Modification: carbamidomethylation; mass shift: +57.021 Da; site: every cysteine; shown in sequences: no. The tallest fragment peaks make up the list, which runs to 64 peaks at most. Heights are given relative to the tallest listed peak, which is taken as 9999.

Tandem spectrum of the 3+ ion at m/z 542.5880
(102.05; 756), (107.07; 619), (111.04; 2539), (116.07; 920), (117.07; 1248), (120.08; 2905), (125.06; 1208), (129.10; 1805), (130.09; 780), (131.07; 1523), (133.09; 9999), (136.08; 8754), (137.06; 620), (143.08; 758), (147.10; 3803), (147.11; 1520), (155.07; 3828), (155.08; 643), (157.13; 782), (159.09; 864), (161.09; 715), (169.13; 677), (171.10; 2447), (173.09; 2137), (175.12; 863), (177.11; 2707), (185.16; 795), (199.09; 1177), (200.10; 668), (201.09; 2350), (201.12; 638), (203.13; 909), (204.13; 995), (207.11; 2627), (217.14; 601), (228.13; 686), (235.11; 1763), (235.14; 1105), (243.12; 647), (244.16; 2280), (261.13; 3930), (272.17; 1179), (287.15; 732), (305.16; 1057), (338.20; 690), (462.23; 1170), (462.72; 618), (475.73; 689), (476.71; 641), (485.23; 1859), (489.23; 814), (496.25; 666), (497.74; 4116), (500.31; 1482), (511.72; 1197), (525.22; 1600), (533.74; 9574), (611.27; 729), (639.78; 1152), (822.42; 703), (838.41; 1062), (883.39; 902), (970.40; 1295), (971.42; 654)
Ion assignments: 147.11 -> y1; 244.16 -> y2; 639.78 -> y10^2; 235.11 -> b2; 129.10 -> y1-H2O; 130.09 -> y1-NH3; 207.11 -> a2; 136.08 -> immonium Y
Likeliest peptide: YAIMCVQHDYTPK
Certainty: 90%
Modifications: only the fixed ones
Chemical formula: C72H108N18O21S2
Monoisotopic mass: 1624.7378 Da
Matched intensity: 19%
Bond coverage: 4 of 12
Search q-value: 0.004
Neutral mass: 1624.742 Da
Stretches of unproven order: Y1-A2, M4-T11

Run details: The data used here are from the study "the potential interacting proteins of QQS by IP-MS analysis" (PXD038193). This one is from Arabidopsis thaliana. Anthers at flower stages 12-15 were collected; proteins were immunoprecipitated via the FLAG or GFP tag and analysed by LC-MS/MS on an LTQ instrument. Sample conditions: material: anthers; time: flower stage 12-15; genotype: QQS overexpression (35S:QQS-GFP); extract: anti-GFP immunoprecipitation. Proteolysis was carried out with trypsin. MS/MS on LTQ, fragmentation by HCD.